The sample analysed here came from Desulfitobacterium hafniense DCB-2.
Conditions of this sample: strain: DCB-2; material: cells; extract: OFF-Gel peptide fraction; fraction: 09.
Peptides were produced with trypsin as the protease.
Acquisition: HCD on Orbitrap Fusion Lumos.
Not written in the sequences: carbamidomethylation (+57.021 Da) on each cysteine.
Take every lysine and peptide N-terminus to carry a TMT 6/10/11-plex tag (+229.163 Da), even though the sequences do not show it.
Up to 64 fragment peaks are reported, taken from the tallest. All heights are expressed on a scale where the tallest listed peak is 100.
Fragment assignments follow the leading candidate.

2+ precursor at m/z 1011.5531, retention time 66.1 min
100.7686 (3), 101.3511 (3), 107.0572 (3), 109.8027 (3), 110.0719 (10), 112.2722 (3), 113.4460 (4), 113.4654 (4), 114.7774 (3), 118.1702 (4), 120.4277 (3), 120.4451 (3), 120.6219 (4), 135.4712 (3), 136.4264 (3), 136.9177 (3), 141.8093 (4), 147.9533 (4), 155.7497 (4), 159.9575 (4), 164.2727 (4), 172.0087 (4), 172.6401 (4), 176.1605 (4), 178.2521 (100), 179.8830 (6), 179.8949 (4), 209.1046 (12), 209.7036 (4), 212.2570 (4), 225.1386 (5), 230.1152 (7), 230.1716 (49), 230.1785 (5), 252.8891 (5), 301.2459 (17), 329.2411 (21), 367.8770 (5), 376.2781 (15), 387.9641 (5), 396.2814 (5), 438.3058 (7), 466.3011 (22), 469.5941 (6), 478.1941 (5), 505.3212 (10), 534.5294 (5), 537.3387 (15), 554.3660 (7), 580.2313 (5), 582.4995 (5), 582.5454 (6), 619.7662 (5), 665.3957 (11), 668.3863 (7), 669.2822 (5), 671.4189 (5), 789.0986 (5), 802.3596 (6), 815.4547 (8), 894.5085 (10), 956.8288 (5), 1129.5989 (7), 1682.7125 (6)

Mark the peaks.
y1 +K	376.2781
y2 +E	505.3212
y3 +Y	668.3863
y4 +F	815.4547
b1 +V	329.2411
b2 +H	466.3011
b3 +A	537.3387
b4 +Q	665.3957
b6 +TQ	894.5085
a1	301.2459
a2	438.3058
Imm-H	110.0719
intact tag	230.1716

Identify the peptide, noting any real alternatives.
VHAQTQAQNFYEK (prob. 0.99)

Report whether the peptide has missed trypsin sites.
None.

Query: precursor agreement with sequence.
Compared with the calculated m/z (1011.5441), the error amounts to +8.9 ppm.